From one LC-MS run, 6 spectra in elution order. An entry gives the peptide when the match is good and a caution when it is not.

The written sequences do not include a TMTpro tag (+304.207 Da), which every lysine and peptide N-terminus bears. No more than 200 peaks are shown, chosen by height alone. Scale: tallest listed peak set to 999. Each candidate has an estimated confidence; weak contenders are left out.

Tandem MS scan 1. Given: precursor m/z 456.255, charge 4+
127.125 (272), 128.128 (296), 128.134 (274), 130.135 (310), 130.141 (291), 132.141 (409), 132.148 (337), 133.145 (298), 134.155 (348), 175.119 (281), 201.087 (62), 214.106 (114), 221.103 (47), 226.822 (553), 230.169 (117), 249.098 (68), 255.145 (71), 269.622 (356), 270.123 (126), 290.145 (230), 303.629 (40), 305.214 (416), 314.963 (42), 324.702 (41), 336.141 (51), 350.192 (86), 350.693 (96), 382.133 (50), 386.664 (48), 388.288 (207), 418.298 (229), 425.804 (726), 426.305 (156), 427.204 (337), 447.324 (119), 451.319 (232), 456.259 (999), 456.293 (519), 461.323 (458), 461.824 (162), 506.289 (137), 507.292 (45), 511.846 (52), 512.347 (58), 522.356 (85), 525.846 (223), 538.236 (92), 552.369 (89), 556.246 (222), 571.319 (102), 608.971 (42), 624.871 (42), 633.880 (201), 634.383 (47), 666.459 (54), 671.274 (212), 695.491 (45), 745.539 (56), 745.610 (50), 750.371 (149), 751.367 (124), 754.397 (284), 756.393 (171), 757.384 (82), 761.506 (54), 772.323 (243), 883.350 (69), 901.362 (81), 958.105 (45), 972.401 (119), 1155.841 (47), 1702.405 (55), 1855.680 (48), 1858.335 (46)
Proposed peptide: LKAETN(+0.98)EHDR
ID confidence: 99%
Not ruled out: none close
Fragment assignments: 425.804 b2²⁺, 461.323 b3²⁺, 305.214 cleaved tag, 132.141 tag reporter, 269.622 y4-H2O²⁺, 134.155 tag reporter, 427.204 y3, 132.148 tag reporter, 130.135 tag reporter, 133.145 tag reporter, 128.128 tag reporter, 130.141 tag reporter, 175.119 y1, 128.134 tag reporter, 127.125 tag reporter, 772.323 y6, 290.145 y2, 418.298 b1, 525.846 b4²⁺, 556.246 y4, 671.274 y5, 633.880 b6²⁺, 461.824 b3²⁺+i, 426.305 b2²⁺+i, 270.123 y4-H2O²⁺+i, 972.401 y8, 214.106 y3²⁺, 538.236 y4-H2O, 901.362 y7, 883.350 y7-H2O, 201.087 internal AE, 336.141 y5²⁺, 382.133 internal N(+0.98)EH, 386.664 y6²⁺, 634.383 b6²⁺+i, 624.871 b6-H2O²⁺

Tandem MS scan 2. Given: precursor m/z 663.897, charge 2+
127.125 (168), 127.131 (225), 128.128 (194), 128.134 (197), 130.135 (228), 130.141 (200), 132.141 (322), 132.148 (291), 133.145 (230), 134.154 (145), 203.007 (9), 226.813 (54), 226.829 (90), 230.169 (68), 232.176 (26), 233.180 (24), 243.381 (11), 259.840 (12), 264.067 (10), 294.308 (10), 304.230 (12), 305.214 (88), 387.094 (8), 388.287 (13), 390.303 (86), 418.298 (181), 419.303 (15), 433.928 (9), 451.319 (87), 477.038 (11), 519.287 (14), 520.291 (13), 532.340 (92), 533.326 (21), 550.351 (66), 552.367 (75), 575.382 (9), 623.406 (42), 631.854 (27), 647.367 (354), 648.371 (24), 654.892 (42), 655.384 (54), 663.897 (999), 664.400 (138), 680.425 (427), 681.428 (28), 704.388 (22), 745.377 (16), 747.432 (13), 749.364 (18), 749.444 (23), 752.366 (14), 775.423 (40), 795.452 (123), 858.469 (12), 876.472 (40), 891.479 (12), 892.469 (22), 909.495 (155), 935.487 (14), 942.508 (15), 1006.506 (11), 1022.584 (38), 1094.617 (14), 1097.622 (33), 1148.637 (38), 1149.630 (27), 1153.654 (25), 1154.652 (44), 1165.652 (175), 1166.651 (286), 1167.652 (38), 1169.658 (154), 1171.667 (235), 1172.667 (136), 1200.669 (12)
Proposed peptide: INN(+0.98)GATK
ID confidence: 50%
Not ruled out: LNN(+0.98)GATK [50%]
I/L variants: identical fragment masses.
Fragment assignments for the first candidate: 663.897 precursor²⁺, 680.425 y4, 647.367 b3, 132.141 tag reporter, 132.148 tag reporter, 133.145 tag reporter, 130.135 tag reporter, 127.131 tag reporter, 130.141 tag reporter, 128.134 tag reporter, 128.128 tag reporter, 418.298 b1, 127.125 tag reporter, 909.495 y6, 134.154 tag reporter, 664.400 precursor²⁺+i, 795.452 y5, 532.340 b2, 305.214 cleaved tag, 451.319 y1, 390.303 a1, 552.367 y2, 655.384 precursor-NH3²⁺, 654.892 precursor-H2O²⁺, 623.406 y3, 775.423 b5, 876.472 b6, 681.428 y4+i, 648.371 b3+i, 892.469 y6-NH3, 704.388 b4, 419.303 b1+i, 747.432 a5, 858.469 b6-H2O, 891.479 y6-H2O

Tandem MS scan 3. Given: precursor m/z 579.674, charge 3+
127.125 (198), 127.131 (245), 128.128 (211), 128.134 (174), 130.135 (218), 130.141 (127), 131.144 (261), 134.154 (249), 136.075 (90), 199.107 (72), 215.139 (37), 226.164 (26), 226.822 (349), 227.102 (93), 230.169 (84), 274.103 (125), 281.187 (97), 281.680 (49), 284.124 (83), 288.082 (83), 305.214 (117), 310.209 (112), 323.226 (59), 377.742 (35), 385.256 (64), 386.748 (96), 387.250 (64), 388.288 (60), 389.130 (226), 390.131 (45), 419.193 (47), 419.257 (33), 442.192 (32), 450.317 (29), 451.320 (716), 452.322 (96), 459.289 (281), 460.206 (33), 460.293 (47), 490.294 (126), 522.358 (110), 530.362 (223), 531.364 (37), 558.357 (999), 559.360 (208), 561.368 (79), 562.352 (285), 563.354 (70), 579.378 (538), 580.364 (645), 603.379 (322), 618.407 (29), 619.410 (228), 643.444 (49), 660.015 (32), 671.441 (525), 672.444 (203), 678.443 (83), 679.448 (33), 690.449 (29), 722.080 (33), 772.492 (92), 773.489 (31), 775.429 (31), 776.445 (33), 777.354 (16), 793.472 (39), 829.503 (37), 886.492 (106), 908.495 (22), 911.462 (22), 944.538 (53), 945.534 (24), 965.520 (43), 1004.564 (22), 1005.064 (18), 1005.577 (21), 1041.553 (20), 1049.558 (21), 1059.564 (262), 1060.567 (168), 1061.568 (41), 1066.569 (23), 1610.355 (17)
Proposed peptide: PGVITGDDVQK
ID confidence: 99%
Not ruled out: none close
Fragment assignments: 558.357 b3, 451.320 y1, 671.441 b4, 562.352 y2-NH3, 459.289 b2, 1059.564 b8, 131.144 tag reporter, 134.154 tag reporter, 127.131 tag reporter, 389.130 internal TGDD, 530.362 a3, 130.135 tag reporter, 128.128 tag reporter, 559.360 b3+i, 672.444 b4+i, 127.125 tag reporter, 128.134 tag reporter, 1060.567 b8+i, 130.141 tag reporter, 274.103 internal TGD, 305.214 cleaved tag, 452.322 y1+i, 772.492 b5, 288.082 internal GDD, 678.443 y3, 561.368 y2-H2O, 563.354 y2-NH3+i, 944.538 b7, 643.444 a4, 281.680 y2-NH3²⁺, 460.293 b2+i, 390.131 internal TGDD+i, 965.520 y6, 1061.568 b8+2i, 793.472 y4, 531.364 a3+i, 215.139 internal IT, 829.503 b6, 776.445 y4-NH3, 679.448 y3+i, 773.489 b5+i, 226.164 y1²⁺, 945.534 b7+i, 1066.569 y7, 908.495 y5, 1041.553 b8-H2O

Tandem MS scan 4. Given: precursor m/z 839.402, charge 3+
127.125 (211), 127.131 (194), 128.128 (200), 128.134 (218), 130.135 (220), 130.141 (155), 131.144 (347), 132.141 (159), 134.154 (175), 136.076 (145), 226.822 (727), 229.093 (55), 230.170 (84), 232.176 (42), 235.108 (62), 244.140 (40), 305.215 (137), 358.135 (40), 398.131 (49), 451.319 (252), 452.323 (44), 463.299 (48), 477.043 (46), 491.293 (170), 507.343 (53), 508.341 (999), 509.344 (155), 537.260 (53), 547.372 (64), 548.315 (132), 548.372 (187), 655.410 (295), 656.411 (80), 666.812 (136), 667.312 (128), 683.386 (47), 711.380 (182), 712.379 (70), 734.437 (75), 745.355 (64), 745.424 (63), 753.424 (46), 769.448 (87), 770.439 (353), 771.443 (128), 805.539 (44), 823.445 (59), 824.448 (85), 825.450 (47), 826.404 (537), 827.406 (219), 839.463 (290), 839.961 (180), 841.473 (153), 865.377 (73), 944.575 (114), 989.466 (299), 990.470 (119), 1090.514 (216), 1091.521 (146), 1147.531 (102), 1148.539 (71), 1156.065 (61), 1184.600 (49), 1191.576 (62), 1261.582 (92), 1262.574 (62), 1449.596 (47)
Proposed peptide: WGYDYTGNADNNAN(+0.98)FGK
ID confidence: 85%
Not ruled out: none close
Fragment assignments: 508.341 y2, 826.404 b4, 770.439 y4, 131.144 tag reporter, 989.466 b5, 655.410 y3, 451.319 y1, 130.135 tag reporter, 827.406 b4+i, 128.134 tag reporter, 1090.514 b6, 127.125 tag reporter, 128.128 tag reporter, 127.131 tag reporter, 711.380 b3, 134.154 tag reporter, 491.293 b1, 132.141 tag reporter, 509.344 y2+i, 130.141 tag reporter, 841.473 y5, 1091.521 b6+i, 136.076 Imm-Y, 305.215 cleaved tag, 548.315 b2, 771.443 y4+i, 990.470 b5+i, 1147.531 b7, 1261.582 b8, 824.448 y5-NH3, 656.411 y3+i, 1148.539 b7+i, 712.379 b3+i, 1262.574 b8+i, 229.093 internal NN, 463.299 a1, 825.450 y5-NH3+i, 683.386 a3, 452.323 y1+i, 358.135 internal GNAD

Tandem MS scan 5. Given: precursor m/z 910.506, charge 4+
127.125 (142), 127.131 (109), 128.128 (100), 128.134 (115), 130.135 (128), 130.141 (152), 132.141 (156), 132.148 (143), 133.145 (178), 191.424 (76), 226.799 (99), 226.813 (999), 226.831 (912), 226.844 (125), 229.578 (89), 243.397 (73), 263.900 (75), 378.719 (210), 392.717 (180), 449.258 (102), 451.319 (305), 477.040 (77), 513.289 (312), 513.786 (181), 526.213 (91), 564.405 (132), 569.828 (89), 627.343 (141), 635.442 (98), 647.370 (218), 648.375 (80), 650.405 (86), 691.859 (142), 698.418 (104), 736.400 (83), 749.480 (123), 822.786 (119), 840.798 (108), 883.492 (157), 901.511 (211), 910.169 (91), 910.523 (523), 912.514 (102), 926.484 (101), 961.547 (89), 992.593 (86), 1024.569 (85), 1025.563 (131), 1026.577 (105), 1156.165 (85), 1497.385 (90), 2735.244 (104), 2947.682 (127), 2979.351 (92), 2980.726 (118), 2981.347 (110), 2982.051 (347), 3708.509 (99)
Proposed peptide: LNDHLQLDEAQNLKYENELNALK selected as M+1
ID confidence: 98%
Not ruled out: none close
Fragment assignments: 513.289 b6²⁺, 451.319 y1, 647.370 b3, 513.786 b6²⁺+i, 392.717 b4²⁺, 133.145 tag reporter, 132.141 tag reporter, 130.141 tag reporter, 132.148 tag reporter, 127.125 tag reporter, 691.859 b9²⁺, 627.343 b8²⁺, 564.405 y2, 1025.563 b6, 130.135 tag reporter, 749.480 y4, 128.134 tag reporter, 127.131 tag reporter, 449.258 b5²⁺, 128.128 tag reporter, 635.442 y3, 569.828 b7²⁺, 648.375 b3+i

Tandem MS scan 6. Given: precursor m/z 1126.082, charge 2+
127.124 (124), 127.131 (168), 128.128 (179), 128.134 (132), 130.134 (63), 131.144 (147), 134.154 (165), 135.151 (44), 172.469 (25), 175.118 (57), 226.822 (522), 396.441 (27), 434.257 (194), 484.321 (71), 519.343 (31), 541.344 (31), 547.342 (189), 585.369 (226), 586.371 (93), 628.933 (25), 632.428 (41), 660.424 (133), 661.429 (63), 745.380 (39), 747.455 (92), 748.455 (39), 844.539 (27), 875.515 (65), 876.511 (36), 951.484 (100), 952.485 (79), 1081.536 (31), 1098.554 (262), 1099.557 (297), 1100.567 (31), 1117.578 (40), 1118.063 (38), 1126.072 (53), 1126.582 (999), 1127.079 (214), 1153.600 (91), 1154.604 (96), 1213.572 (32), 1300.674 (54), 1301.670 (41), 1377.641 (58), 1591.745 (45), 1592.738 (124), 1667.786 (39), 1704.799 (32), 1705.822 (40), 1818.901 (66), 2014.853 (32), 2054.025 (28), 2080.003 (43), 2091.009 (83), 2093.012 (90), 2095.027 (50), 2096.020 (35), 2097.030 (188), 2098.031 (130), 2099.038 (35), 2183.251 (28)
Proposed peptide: ELLSQYDFPGD(-18.01)DTPIVR
ID confidence: 45%
Not ruled out: ELLSQYDFPGDD(-18.01)TPIVR [45%]
The site of the modification is ambiguous.
Fragment assignments for the first candidate: 1099.557 y10+i, 1098.554 y10, 585.369 y5, 434.257 b1, 547.342 b2, 128.128 tag reporter, 127.131 tag reporter, 134.154 tag reporter, 131.144 tag reporter, 660.424 b3, 128.134 tag reporter, 127.124 tag reporter, 951.484 y9, 1154.604 b7+i, 586.371 y5+i, 747.455 b4, 1153.600 b7, 952.485 y9+i, 484.321 y4, 875.515 b5, 130.134 tag reporter, 661.429 b3+i, 175.118 y1, 1300.674 b8, 1126.072 precursor²⁺, 1591.745 y14, 135.151 tag reporter, 632.428 a3, 1301.670 b8+i, 1117.578 precursor-NH3²⁺, 748.455 b4+i, 876.511 b5+i, 1704.799 y15, 1213.572 y11, 1100.567 y10+2i, 519.343 a2, 1081.536 y10-NH3

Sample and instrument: The digest was prepared with trypsin. Analysis was carried out on Orbitrap Fusion Lumos.